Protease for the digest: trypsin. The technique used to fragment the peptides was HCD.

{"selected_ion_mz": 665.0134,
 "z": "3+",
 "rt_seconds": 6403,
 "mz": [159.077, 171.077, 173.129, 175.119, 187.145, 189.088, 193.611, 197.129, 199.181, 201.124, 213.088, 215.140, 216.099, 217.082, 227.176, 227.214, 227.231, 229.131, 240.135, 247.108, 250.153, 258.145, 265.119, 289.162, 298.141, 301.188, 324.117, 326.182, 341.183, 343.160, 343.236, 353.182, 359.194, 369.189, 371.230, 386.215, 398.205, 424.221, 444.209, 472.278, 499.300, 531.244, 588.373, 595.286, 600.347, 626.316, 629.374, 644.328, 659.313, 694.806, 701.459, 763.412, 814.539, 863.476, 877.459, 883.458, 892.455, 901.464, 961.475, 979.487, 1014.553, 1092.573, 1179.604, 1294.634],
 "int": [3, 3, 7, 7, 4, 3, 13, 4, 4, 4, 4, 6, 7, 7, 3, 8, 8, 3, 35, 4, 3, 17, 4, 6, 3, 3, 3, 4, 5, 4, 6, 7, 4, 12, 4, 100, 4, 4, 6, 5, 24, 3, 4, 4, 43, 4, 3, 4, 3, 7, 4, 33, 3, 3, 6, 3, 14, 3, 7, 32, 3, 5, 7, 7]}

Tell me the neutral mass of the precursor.
Computed: 1992.018 Da. Method: (m/z − 1.00728) × 3.

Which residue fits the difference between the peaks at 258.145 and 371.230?
The peaks are 113.085 apart, matching leucine or isoleucine (L/I) with residue mass 113.084.

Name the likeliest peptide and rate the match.
GSLITGGLDSLSEYTLPGGR
Match confidence: firm, 99%
Could also be: -

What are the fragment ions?
mz,ion
159.077,internal TG
173.129,internal SL-CO
175.119,y1
187.145,internal IT-CO
189.088,internal SE-CO
193.611,y4++
197.129,internal IT-H2O
199.181,internal LI-CO
201.124,internal SL
215.140,internal IT
216.099,internal TGG
217.082,internal SE
227.176,internal LI
240.135,b3-H2O
247.108,internal YT-H2O
250.153,y5++
258.145,b3
265.119,internal YT
289.162,y3
343.160,internal GGLD
343.236,a4
369.189,y4-NH3
371.230,b4
386.215,y4
472.278,b5
499.300,y5
600.347,y6
763.412,y7
883.458,b10-H2O
892.455,y8
901.464,b10
961.475,y9-H2O
979.487,y9
1014.553,b11
1092.573,y10
1179.604,y11
1294.634,y12

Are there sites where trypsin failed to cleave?
No.

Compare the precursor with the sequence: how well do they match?
The error is +1.0 ppm, given a calculated m/z of 665.0127.

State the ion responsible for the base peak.
Ion y4 is the peak at m/z 386.215: the last 4 residues (PGGR), charge 1+.